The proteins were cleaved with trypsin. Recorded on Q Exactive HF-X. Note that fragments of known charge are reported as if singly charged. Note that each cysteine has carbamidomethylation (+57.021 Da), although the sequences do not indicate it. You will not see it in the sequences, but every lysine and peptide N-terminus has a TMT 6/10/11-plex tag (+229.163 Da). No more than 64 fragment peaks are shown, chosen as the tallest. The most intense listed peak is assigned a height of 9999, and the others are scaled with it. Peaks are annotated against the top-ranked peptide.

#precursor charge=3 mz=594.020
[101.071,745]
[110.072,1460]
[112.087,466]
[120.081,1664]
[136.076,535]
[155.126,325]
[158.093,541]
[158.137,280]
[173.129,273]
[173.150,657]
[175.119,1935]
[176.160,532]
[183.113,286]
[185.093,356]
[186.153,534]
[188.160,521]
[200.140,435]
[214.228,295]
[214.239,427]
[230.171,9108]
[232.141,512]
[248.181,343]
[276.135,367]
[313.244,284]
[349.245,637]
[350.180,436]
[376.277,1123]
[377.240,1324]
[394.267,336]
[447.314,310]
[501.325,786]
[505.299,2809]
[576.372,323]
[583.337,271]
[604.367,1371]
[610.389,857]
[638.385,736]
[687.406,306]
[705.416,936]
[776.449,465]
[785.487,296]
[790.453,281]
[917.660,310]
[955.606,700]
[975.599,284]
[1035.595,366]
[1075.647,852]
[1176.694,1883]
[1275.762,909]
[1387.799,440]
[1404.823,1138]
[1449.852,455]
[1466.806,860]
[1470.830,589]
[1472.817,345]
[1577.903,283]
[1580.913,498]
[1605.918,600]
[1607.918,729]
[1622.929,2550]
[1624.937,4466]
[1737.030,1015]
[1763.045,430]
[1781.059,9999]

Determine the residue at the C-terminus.
That is arginine (R).

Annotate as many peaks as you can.
imm Q (101.071); imm R-17 (112.087); imm F (120.081); y_1-17 (158.093); y_1 (175.119); tag ion (230.171); y_2 (232.141); a_1 (349.245); b_1 (377.240); b_2 (505.299); a_3 (576.372); b_3 (604.367); y_10^2 (638.385); b_4-18 (687.406); b_4 (705.416); y_5-17 (785.487); y_8 (1075.647); y_9 (1176.694); y_10 (1275.762); b_9 (1449.852)

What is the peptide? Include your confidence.
* FQVTTTANKVGR | 99%